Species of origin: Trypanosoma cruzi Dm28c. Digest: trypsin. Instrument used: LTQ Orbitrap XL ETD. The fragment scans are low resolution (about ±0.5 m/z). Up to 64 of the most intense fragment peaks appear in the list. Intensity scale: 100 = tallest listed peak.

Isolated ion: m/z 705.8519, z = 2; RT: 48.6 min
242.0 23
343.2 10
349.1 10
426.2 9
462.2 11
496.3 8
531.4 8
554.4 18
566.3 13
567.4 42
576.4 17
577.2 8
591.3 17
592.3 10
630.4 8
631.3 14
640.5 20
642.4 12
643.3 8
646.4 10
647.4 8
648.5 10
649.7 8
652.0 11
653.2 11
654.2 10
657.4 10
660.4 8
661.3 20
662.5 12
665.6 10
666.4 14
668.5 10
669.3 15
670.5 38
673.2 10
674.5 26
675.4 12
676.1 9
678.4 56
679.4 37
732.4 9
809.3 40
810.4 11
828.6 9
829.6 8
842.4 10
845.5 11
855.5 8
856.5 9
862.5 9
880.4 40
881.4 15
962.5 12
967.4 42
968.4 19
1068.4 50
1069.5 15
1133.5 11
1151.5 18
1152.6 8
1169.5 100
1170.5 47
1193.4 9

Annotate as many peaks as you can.
349.1  y3
462.2  y4
591.3  y5
678.4  y6
809.3  y7
880.4  y8
967.4  y9
1068.4  y10
1169.5  y11
242.0  b2
343.2  b3
531.4  b5
1193.4  b11
660.4  y6-H2O
1151.5  y11-H2O
426.2  b4-H2O
810.4  y7 isotope
881.4  y8 isotope
968.4  y9 isotope
1069.5  y10 isotope
1152.6  y11-H2O isotope
1170.5  y11 isotope

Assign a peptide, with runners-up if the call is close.
LQTTSAMSELMAK
Probability correct: 99%